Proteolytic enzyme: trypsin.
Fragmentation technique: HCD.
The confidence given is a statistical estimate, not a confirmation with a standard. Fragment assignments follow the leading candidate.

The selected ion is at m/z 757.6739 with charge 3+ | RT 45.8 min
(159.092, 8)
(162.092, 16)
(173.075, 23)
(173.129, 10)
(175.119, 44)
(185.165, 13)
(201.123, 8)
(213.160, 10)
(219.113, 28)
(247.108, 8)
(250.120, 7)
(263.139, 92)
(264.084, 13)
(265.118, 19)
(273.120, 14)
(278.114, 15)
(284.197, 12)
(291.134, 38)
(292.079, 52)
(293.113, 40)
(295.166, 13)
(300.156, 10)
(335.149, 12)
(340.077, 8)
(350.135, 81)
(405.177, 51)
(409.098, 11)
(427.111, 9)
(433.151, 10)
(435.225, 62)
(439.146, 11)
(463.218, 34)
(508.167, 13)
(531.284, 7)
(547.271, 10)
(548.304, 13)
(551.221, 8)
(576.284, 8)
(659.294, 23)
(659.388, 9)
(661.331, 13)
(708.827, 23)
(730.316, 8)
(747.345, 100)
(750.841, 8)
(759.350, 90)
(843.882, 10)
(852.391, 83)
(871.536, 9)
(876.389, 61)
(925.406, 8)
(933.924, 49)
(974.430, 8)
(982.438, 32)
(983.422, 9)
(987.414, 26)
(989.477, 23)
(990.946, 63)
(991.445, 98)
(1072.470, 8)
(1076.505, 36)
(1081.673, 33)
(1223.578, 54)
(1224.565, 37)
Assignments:
159.092  immonium W
173.129  int TV-CO
175.119  y1
201.123  int TV
250.120  int YN-CO
263.139  a2
278.114  int YN
291.134  b2
405.177  b3
659.294  y11 2+
708.827  y12 2+
747.345  b12-NH3 2+
750.841  y13-NH3 2+
759.350  y13 2+
843.882  y14-NH3 2+
852.391  y14 2+
925.406  b15-H2O 2+
933.924  y15 2+
982.438  b16-H2O 2+
987.414  y8
990.946  y16 2+
991.445  b16 2+
1072.470  y17 2+
Peptide: (+26.02)-TYNYWTVSSRPENNENDR - fair, 75%
Precursor neutral mass: 2270.000 Da